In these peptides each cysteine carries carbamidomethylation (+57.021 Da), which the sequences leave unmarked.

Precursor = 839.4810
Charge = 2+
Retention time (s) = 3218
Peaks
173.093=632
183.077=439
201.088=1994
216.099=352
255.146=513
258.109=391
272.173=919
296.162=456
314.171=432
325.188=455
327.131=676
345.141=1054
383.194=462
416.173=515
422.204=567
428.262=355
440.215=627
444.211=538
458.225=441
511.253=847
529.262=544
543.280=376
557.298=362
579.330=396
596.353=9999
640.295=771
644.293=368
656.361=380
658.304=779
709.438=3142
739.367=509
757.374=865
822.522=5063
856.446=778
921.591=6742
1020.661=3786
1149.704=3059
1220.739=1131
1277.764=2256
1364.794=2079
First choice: EALSGAEVVLIPAGVPR (0.99)
Modified residues: none; Calculated monoisotopic mass: 1676.9461 Da; Mass error: +0.8 ppm; Explained intensity: 93%; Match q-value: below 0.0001; Source protein: Malate dehydrogenase (FUG_LOCUS477691, A0A2H3HBP4); Protein's organism: Gibberella zeae
What each peak is: y2+ +PR (272.173); y4+ +GV (428.262); y6+ +PA (596.353); y7+ +I (709.438); y8+ +L (822.522); y9+ +V (921.591); y10+ +V (1020.661); y11+ +E (1149.704); y12+ +A (1220.739); y13+ +G (1277.764); y14+ +S (1364.794); b2+ +EA (201.088); b3+ +L (314.171); b5+ +SG (458.225); b6+ +A (529.262); b7+ +E (658.304); b8+ +V (757.374); b9+ +V (856.446); y2-NH3+ (255.146); y6-NH3+ (579.330); b2-H2O+ (183.077); b3-H2O+ (296.162); b4-H2O+ (383.194); b5-H2O+ (440.215); b6-H2O+ (511.253); b7-H2O+ (640.295); b8-H2O+ (739.367); a2+ (173.093); internal SGA (216.099); internal GAE (258.109); internal PAGV (325.188); internal SGAE (345.141)

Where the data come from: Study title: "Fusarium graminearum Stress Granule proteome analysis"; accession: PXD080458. Sample source (organism): Fusarium graminearum. Sample conditions: extract: stress granule-enriched fraction. Enzymatic digestion was performed using trypsin. Instrument of acquisition: Q Exactive.